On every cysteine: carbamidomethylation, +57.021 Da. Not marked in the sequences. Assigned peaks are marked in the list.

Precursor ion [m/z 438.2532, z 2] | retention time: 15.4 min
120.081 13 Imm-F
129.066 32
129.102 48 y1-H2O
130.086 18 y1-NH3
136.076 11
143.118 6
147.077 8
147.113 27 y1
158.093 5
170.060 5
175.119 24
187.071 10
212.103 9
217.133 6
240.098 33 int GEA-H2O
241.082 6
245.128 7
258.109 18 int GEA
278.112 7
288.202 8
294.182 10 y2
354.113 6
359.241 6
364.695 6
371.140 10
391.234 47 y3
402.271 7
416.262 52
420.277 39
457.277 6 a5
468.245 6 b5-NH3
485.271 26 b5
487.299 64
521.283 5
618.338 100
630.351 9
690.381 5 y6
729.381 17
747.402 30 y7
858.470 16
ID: KGEAVPFK
Probability: 0.99
Mods: none
Intensity explained: 37%
Cleavages seen: 5 of 7
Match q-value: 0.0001
From protein: Plasma membrane calcium-transporting ATPase 4 (ATP2B4, P23634)
Protein positions: 608-615
Species: Homo sapiens
Observed mass: 874.492 Da

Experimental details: Species sampled: Homo sapiens. Sample details: material: laser-microdissected glomeruli (FFPE kidney biopsy). The digestion used trypsin.